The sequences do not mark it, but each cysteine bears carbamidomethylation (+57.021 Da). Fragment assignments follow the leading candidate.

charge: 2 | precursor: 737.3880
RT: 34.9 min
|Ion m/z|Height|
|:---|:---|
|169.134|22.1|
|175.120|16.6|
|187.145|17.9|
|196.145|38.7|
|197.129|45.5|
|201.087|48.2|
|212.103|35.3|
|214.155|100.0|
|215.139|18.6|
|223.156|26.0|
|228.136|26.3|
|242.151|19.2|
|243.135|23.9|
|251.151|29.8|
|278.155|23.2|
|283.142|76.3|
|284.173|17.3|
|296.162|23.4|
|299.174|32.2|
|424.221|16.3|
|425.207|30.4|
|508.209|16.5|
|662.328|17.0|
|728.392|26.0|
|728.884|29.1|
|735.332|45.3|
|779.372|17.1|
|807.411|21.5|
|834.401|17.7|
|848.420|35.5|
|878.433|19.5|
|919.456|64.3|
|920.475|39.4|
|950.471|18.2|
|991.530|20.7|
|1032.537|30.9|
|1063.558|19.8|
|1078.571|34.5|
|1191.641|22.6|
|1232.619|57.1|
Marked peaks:
internal-AE	201.087
a2	214.155
internal-EI-CO	215.139
internal-IN	228.136
b2	242.151
internal-EI	243.135
y2	278.155
b3-NH3	296.162
internal-AIN	299.174
b4-H2O	424.221
b4-NH3	425.207
y4	508.209
y6	735.332
y7	848.420
y8	919.456
y9	1032.537
y11	1232.619
Putative peptide: QIAEIAINLDDMK - 99%
Calculated monoisotopic mass: 1472.7545 Da
Bonds covered: 7 of 12
Residues the ladder does not order: Q1-I2, A3-E4, N8-L9, M12-K13

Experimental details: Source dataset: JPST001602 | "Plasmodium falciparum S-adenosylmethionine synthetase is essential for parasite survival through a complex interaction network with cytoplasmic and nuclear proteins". Sample conditions: organism: Plasmodium falciparum; strain: NF54; extract: streptavidin pull-down of biotinylated proteins; method: nanoLC-MS/MS Orbitrap Exploris 480 DDA positive mode. Proteolysis was carried out with trypsin. Fragmentation | HCD.